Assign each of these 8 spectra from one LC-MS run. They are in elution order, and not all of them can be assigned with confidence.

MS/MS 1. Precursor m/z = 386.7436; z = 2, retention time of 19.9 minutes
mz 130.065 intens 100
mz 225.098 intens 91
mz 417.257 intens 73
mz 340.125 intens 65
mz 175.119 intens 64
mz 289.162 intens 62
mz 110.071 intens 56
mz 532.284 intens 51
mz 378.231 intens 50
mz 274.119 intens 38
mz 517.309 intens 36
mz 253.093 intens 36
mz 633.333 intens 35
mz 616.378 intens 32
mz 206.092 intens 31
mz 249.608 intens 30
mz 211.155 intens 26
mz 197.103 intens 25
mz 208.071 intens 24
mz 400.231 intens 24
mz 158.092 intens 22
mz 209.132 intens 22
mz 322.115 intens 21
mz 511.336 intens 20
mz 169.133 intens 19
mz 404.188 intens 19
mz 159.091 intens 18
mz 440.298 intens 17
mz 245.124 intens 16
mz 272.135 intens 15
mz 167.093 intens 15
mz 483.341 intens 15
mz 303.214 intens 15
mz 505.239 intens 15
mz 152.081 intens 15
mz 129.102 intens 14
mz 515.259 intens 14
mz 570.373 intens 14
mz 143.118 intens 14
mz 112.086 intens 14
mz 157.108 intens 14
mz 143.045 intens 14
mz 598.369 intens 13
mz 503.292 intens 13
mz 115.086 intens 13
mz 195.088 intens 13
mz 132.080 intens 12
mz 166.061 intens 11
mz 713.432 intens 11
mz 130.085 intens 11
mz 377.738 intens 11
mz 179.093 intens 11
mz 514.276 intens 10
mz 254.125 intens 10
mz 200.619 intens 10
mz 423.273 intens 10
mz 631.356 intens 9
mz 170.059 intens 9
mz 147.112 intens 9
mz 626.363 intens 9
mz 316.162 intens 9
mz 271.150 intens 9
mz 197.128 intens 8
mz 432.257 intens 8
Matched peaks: immonium R-NH3 (112.086); y1-H2O (157.108); y1-NH3 (158.092); y1 (175.119); y2-NH3 (245.124); y3-NH3 (316.162); parent-H2O^2 (377.738); parent-NH3^2 (378.231); b4-NH3 (423.273); b4 (440.298); a5 (483.341); b5 (511.336); y5 (517.309); a6 (570.373); b6 (598.369); y6 (616.378)
Leading candidate: RVLAASR
Confidence: 0.98
Calculated monoisotopic mass: 771.4715 Da; Share of listed intensity explained: 23%; Protein: Citrate lyase subunit beta-like protein (citE, P9WPE1); Species: Mycobacterium tuberculosis; Precursor neutral mass: 771.473 Da

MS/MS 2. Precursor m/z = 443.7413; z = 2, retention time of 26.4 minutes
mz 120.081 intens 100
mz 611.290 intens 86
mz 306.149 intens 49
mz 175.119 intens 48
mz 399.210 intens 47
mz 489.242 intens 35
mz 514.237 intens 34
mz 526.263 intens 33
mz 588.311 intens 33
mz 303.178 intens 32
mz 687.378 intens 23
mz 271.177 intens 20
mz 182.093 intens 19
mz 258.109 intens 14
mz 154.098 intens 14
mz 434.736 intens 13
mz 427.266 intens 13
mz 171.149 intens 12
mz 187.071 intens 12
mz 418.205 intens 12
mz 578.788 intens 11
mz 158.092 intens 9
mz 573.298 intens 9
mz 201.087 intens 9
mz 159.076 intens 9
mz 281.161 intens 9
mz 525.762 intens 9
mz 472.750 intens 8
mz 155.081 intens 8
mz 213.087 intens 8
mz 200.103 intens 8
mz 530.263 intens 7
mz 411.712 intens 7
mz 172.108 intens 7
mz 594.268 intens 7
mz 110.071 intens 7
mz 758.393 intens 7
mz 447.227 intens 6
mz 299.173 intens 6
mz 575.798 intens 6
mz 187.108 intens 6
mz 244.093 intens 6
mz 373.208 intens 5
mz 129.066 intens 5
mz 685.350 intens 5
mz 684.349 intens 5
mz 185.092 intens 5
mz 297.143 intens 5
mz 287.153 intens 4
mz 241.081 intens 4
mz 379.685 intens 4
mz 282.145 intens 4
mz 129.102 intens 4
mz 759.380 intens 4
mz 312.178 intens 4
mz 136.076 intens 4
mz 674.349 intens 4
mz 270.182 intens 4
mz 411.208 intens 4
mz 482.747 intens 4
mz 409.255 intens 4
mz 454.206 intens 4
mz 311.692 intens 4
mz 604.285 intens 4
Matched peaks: y1-NH3 (158.092); a2 (172.108); y1 (175.119); b2-H2O (182.093); b2 (200.103); internal-DAG (244.093); internal-ADA (258.109); internal-AVV (270.182); a3 (271.177); b3-H2O (281.161); b3-NH3 (282.145); b3 (299.173); y3 (303.178); y4 (418.205); parent-H2O^2 (434.736); y5 (489.242); y6 (588.311); y7 (687.378)
Leading candidate: QAVVADAGR
Confidence: 0.99
Calculated monoisotopic mass: 885.4668 Da; Share of listed intensity explained: 33%; Protein: Possible integral membrane protein (Rv1779c, O53930); Species: Mycobacterium tuberculosis; Precursor neutral mass: 885.468 Da

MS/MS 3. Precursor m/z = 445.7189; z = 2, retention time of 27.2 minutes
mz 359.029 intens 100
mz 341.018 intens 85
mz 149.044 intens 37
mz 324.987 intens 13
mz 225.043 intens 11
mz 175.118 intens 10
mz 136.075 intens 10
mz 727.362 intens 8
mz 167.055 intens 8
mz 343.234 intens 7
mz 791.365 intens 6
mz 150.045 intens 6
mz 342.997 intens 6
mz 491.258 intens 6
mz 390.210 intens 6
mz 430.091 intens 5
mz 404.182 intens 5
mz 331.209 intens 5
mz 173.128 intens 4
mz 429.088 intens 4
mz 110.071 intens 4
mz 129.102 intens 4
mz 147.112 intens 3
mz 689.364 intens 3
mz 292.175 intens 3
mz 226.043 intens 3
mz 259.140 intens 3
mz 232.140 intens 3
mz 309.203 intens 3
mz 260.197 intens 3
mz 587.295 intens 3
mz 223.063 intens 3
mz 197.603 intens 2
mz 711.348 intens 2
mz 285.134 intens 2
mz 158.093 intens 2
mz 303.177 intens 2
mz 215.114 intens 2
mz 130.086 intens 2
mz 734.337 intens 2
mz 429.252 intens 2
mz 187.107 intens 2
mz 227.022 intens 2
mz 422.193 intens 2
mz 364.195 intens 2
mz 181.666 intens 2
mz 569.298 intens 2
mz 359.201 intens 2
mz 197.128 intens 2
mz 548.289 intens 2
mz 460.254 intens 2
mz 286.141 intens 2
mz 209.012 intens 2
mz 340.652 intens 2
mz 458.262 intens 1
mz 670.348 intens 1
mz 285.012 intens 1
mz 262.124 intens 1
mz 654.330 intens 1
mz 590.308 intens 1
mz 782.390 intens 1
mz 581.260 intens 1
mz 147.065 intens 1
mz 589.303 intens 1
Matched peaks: a2 (129.102); y1-NH3 (130.086); y1 (147.112); y3 (343.234); y4 (458.262); y5-H2O (569.298); b6-CH4SO (581.260); y5 (587.295); y7-CH4SO (727.362); y6 (734.337); y7 (791.365)
Leading candidate: VGM(+15.99)EDPVK
Confidence: 0.90
Calculated monoisotopic mass: 889.4215 Da; Share of listed intensity explained: 9%; Protein: ESX-1 secretion system protein EccCa1 (eccCa1, P9WNB3); Species: Mycobacterium tuberculosis; Precursor neutral mass: 889.423 Da
Another precursor seems to contribute: HFHEAGYTSAGR, charge 3, m/z 444.87; its peaks: y1 (175.118); y2 (232.140); b2 (285.134); y3 (303.177); y4 (390.210); b3 (422.193); y5 (491.258)

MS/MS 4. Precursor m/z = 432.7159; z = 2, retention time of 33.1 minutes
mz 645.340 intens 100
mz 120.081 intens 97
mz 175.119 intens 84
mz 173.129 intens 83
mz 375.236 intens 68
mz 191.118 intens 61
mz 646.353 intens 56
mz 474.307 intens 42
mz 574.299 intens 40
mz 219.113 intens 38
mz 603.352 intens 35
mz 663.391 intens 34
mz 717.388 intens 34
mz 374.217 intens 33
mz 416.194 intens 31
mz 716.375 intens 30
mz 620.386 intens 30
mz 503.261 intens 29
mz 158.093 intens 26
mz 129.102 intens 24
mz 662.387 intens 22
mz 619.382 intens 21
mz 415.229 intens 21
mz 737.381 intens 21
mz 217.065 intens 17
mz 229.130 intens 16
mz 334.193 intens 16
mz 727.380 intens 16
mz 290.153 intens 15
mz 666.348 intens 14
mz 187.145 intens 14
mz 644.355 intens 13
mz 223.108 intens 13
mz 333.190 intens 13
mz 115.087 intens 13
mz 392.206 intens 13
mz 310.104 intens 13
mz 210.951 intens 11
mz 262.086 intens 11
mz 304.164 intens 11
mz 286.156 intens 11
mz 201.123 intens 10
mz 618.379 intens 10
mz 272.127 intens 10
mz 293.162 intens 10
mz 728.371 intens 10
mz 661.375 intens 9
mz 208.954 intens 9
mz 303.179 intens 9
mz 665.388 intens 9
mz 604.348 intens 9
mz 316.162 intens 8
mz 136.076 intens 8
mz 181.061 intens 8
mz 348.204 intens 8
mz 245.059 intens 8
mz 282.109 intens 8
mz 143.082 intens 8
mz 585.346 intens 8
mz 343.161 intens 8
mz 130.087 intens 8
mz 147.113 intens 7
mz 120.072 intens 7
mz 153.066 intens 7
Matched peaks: y1-NH3 (158.093); y1 (175.119); b2-NH3 (245.059); b2 (262.086); internal-NEV (343.161); y3 (375.236); y4 (474.307); y5-H2O (585.346); y5 (603.352); y6 (717.388)
Leading candidate: M(+15.99)NEVSIR
Confidence: 0.99
Calculated monoisotopic mass: 863.4171 Da; Share of listed intensity explained: 22%; Protein: Antitoxin VapB35 (vapB35, P9WF17); Species: Mycobacterium tuberculosis; Precursor neutral mass: 863.417 Da
Another precursor seems to contribute: FAAAEAAGR, charge 2, m/z 432.22; its peaks: b2 (219.113); b3 (290.153); y3 (303.179); y4 (374.217); y5 (503.261); y6 (574.299); y8 (716.375)

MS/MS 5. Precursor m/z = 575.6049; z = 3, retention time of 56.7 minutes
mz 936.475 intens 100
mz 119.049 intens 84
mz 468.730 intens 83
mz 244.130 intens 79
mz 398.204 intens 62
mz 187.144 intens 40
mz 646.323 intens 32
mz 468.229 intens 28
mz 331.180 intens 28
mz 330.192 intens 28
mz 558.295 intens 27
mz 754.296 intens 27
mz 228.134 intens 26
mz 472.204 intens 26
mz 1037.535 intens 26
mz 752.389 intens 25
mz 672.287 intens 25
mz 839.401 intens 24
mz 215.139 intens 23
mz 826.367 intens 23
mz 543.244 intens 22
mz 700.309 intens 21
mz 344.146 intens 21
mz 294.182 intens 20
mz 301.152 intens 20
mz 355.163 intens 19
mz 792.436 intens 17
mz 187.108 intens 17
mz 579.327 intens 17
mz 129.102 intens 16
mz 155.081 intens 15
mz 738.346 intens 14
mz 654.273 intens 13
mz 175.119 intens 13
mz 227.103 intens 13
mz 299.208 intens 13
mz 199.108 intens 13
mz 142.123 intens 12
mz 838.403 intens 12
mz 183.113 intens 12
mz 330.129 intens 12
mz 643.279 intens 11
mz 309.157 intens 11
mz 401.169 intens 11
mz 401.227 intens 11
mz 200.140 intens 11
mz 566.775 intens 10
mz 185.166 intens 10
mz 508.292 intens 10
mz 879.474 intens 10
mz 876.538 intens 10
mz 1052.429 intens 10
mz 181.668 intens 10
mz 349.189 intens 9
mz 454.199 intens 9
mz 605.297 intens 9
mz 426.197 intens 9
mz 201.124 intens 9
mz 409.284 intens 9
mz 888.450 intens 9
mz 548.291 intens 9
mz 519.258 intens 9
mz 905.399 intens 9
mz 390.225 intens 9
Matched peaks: a2 (201.124); y3 (244.130); y4 (301.152); b3 (344.146); y5 (398.204); y9-NH3 (826.367)
Leading candidate: IDDVAAAPEQTTDPGPGA
Confidence: 0.60
Precursor neutral mass: 1723.793 Da

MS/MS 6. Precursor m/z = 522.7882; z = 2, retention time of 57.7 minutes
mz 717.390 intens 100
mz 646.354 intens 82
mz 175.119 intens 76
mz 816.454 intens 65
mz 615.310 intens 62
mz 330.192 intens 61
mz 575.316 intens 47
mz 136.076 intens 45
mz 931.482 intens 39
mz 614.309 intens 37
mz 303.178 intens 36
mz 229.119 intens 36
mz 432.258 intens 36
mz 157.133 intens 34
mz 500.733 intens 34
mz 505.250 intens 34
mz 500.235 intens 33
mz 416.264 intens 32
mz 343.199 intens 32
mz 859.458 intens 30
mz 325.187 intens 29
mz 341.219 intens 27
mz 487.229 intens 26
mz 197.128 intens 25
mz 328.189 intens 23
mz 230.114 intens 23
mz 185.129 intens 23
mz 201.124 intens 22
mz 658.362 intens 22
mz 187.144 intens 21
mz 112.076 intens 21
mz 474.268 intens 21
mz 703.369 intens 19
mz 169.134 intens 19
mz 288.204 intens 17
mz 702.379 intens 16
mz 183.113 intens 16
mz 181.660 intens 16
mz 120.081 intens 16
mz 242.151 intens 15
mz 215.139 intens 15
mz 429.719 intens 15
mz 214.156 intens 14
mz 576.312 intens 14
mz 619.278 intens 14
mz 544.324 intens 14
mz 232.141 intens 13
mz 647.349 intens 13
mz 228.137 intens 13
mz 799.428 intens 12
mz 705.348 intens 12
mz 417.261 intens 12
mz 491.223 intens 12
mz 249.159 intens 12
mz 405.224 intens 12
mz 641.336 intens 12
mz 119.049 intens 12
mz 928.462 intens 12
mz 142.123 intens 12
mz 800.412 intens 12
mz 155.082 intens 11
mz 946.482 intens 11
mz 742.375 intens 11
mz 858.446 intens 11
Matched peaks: y1 (175.119); a2 (201.124); b2 (229.119); internal-ATG (230.114); internal-VAA (242.151); y2 (288.204); b3 (328.189); y4 (474.268); y5 (575.316); y6 (646.354); y7 (717.390); y8-NH3 (799.428); y8 (816.454); y9 (931.482)
Leading candidate: IDVAATGELR
Confidence: 0.99
Calculated monoisotopic mass: 1043.5611 Da; Share of listed intensity explained: 35%; Protein: PD-(D/E)XK endonuclease-like domain-containing protein (Rv2119, O33254); Species: Mycobacterium tuberculosis; Precursor neutral mass: 1043.562 Da
Another precursor seems to contribute: ITQIYEGTNQIQR, charge 3, m/z 521.94; its peaks: b2 (215.139); y2 (303.178); b3 (343.199); y3 (416.264); y4 (544.324); y5 (658.362)

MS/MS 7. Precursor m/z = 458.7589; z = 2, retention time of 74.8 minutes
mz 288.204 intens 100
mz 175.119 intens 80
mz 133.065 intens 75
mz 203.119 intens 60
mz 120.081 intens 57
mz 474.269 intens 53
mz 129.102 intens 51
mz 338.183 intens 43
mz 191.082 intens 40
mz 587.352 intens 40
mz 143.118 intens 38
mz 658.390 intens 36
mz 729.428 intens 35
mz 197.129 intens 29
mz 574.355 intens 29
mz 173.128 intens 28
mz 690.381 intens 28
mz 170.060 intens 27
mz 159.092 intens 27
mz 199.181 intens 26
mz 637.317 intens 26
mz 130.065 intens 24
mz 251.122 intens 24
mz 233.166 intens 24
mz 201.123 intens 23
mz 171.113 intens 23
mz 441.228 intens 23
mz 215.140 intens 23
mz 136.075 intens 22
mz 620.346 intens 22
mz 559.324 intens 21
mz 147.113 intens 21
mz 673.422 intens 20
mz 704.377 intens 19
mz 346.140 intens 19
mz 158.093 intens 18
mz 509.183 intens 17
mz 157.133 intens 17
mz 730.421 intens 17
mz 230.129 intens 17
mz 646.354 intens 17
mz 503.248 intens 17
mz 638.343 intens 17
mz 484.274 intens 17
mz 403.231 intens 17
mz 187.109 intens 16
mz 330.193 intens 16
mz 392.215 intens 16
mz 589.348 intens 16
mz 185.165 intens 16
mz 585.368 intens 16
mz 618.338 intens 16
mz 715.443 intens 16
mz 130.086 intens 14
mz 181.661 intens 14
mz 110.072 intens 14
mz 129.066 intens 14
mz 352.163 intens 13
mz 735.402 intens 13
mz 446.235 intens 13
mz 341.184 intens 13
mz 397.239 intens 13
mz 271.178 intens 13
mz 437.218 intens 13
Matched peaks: y1-NH3 (158.093); y1 (175.119); y2-NH3 (271.178); y2 (288.204); y3 (403.231); y4 (474.269); y5 (587.352)
Leading candidate: ESLIADLR
Confidence: 0.99
Calculated monoisotopic mass: 915.5025 Da; Share of listed intensity explained: 19%; Protein: Uncharacterized glycosyltransferase Rv1524 (Rv1524, P9WN07); Species: Mycobacterium tuberculosis; Precursor neutral mass: 915.503 Da

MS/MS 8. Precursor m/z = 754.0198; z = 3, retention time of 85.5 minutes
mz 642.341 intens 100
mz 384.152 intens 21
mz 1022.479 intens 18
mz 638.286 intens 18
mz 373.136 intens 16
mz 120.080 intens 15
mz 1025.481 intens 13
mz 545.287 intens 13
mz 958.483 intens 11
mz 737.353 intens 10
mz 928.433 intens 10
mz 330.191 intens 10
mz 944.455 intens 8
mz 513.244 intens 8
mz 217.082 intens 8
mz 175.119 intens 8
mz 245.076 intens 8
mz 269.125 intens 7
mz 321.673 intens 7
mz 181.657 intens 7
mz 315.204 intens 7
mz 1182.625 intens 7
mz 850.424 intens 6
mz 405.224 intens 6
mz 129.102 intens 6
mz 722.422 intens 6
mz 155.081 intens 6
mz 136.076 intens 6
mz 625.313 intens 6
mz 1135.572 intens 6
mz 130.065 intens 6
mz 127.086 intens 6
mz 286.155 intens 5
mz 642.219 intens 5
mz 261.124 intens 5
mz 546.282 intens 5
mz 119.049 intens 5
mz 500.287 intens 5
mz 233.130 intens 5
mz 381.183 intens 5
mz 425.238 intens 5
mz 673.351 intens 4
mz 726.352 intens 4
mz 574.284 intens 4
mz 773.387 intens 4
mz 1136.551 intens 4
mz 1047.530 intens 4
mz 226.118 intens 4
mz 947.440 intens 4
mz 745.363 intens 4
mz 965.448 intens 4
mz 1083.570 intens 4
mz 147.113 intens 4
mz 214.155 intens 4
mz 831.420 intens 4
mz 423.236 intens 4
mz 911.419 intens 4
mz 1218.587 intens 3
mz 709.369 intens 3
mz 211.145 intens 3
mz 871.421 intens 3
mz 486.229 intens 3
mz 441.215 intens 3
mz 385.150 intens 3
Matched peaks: immonium F (120.080); internal-PG-CO (127.086); immonium Y (136.076); internal-PG (155.081); y1 (175.119); internal-PL (211.145); a2 (233.130); b2 (261.124); internal-PGN (269.125); y6^2 (321.673); internal-PGND (384.152); internal-PLVD (425.238); y10^2 (513.244); y5 (545.287); y6-NH3 (625.313); y6 (642.341); b7 (773.387); y8 (871.421); y9-NH3 (911.419); y9 (928.433); b9 (944.455); y10 (1025.481)
Leading candidate: YPLVDGQGNFGSPGNDPPAAMR
Confidence: 0.90
Calculated monoisotopic mass: 2259.0379 Da; Share of listed intensity explained: 51%; Protein: DNA gyrase subunit A (gyrA, P9WG47); Species: Mycobacterium tuberculosis; Precursor neutral mass: 2259.038 Da

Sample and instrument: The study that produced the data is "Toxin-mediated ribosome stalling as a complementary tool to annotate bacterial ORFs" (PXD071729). Source organism: Mycobacterium tuberculosis H37Rv. The study uses induction of the ribosome-stalling toxin VapC4 in Mycobacterium tuberculosis to find newly synthesized proteins and help annotate open reading frames. A vapC4 expression plasmid was induced (or not) with anhydrotetracycline in a parental strain and a vapBC4 deletion strain, and nascent proteins were labelled and enriched. Enzymatic digestion was performed using trypsin. Acquisition instrument: Orbitrap Eclipse.